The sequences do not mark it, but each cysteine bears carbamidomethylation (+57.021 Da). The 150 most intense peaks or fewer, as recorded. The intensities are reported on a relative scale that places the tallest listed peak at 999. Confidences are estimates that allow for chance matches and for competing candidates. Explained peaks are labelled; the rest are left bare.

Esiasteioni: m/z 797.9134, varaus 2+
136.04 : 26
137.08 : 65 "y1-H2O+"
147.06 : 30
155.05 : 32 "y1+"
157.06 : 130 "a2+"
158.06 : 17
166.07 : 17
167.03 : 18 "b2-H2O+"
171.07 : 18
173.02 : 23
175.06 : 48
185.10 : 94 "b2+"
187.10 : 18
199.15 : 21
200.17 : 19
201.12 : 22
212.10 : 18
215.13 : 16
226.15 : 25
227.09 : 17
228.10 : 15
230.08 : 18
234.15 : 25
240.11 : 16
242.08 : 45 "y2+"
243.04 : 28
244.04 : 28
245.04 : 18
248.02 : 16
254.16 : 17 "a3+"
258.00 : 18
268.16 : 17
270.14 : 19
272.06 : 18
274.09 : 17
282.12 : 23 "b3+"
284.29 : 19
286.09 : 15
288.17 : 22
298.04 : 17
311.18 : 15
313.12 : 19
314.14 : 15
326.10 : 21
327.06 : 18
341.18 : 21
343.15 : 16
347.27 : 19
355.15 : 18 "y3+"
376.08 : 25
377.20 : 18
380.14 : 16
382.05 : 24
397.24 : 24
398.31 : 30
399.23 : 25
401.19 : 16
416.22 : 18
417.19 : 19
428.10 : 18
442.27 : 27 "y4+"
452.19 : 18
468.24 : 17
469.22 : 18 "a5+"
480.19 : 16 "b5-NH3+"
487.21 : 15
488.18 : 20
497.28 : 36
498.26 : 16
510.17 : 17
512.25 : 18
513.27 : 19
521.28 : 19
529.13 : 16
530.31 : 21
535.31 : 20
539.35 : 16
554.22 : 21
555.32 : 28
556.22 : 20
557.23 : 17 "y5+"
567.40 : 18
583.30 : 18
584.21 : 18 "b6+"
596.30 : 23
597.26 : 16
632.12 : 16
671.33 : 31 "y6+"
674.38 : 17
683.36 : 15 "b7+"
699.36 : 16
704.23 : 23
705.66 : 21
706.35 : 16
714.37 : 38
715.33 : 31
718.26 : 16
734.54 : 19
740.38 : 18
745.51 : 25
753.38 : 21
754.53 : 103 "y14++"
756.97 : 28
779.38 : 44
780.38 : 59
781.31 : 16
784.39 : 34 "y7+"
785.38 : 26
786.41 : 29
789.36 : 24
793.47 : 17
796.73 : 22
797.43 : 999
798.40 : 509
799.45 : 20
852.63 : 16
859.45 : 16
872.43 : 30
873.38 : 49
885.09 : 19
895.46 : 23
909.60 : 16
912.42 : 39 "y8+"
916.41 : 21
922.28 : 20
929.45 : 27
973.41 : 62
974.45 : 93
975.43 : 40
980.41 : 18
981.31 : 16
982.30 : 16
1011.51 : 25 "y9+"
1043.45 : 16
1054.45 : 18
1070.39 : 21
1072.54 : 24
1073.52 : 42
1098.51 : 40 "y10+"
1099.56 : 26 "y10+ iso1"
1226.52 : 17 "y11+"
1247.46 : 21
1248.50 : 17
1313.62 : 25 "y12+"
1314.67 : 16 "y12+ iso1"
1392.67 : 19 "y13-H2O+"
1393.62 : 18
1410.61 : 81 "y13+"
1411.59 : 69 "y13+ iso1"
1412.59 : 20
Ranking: {"SPPSQSVQLNDSLSK[Label:13C(6)15N(2)]": 0.99}
Intensity explained: 20% | Backbone bonds with an ion: 14 of 14 | Precursor neutral mass: 1593.812 Da

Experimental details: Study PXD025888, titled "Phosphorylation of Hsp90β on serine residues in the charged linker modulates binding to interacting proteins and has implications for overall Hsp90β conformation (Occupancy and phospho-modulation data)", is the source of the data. The sample was obtained from Homo sapiens. Which instrument? Orbitrap Fusion. Fragment masses are of low resolution, good to about 0.5 m/z.